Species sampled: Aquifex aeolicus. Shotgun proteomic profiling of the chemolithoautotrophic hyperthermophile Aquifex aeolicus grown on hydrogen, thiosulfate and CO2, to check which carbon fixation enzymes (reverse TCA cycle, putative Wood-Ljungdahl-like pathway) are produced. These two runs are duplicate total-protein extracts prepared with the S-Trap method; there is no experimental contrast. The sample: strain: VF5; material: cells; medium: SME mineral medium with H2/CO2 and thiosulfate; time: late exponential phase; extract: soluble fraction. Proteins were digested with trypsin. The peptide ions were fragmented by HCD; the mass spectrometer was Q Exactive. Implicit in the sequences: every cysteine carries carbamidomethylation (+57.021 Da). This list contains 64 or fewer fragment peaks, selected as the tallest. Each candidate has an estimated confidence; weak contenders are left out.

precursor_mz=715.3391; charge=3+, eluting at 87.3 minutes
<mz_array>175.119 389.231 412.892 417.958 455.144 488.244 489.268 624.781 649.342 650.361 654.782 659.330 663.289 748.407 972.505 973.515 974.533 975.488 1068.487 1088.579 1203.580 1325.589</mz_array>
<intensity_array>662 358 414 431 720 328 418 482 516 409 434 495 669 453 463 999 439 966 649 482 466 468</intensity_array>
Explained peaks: [(175.119, "y1+"), (649.342, "b6+"), (650.361, "y5+"), (654.782, "y11-NH3++"), (663.289, "y11++"), (748.407, "b7+"), (1068.487, "y9+")]
Putative peptide: QGHNVIVAPCNGCSFSLQR - 90%
Modified residues: only the fixed ones
Calculated mass: 2143.0051 Da
Mass error: -4.5 ppm
Explained intensity: 32%
Source protein: Heterodisulfide reductase subunit B (hdrB, O66718)
Taxon: Aquifex aeolicus
Measured neutral mass: 2142.995 Da
Residues the ladder does not order: Q1-I6, P9-C10, N11-S14, F15-Q18